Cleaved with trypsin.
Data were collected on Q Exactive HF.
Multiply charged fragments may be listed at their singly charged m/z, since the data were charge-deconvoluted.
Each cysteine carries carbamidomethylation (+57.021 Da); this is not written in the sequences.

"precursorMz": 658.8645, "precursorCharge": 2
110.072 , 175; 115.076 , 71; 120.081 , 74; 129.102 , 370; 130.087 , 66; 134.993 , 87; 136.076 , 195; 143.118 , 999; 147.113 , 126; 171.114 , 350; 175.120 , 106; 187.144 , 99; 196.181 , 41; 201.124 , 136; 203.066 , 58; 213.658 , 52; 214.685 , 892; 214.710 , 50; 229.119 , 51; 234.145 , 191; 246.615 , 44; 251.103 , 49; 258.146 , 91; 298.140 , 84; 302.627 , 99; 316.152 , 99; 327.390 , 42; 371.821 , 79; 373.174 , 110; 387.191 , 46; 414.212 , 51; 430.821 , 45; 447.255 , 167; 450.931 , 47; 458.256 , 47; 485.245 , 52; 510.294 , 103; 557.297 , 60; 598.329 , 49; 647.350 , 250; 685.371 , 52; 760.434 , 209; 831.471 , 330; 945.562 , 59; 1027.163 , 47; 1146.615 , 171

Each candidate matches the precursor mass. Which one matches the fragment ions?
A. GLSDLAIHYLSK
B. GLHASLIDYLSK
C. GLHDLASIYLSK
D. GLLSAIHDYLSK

A

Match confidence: very high, 99%
Fragment annotation: 143.12 a2, 129.10 y1-H2O, 171.11 b2, 831.47 y7, 647.35 y5, 760.43 y6, 136.08 imm(Y), 234.15 y2, 110.07 imm(H), 1146.62 y10, 201.12 internal LS, 147.11 y1, 373.17 b4, 510.29 y4, 316.15 internal LSD, 258.15 b3, 298.14 internal LSD-H2O, 130.09 y1-NH3, 557.30 b6, 203.07 internal SD, 414.21 internal IHY, 229.12 internal DL, 387.19 internal SDLA